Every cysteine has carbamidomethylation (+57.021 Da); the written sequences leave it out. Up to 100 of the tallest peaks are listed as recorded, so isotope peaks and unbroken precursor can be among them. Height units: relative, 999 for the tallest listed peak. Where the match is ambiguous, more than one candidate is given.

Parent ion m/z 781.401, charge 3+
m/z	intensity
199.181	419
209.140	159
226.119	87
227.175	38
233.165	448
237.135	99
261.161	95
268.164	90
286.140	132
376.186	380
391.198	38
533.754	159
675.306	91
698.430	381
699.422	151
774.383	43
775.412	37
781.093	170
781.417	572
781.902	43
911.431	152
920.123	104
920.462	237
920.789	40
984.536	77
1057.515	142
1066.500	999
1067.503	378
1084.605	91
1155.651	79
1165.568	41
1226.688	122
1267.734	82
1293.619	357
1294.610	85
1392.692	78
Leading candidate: FLDVALQYVGAVPYDECVRK
Estimated probability: 90%
Elemental formula: C107H164N26O31S
Explained intensity: 48%
Bond coverage: 6 of 19
Protein's organism: Pseudomonas putida
Observed mass: 2341.181 Da
Order not shown by the fragments: F1-L2, V4-Y8, G10-A11, P13-K20
Annotation: a2 at 233.165, b2 at 261.161, int. AVP at 268.164, int. DVA at 286.140, b3 at 376.186, int. QYV at 391.198, y8²⁺ at 533.754, y8 at 1066.500, y8 13C at 1067.503, y9 at 1165.568, y11 at 1293.619, y12 at 1392.692
Likely co-fragmented peptide: MNKSELIDAIAASADIPKAVAGR (3+), giving y7 at 698.430, y11 at 1084.605, y12 at 1155.651, y13 at 1226.688

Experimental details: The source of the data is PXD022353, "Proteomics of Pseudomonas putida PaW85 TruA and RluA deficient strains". The sample material stems from Pseudomonas putida KT2440. Conditions of this sample: strain: PaW85 (KT2440 isogenic); material: whole cells; genotype: rluA deletion; medium: M9 glucose + casamino acids; time: mid-log phase. The peptides come from proteins digested with trypsin. The instrument was LTQ Orbitrap XL.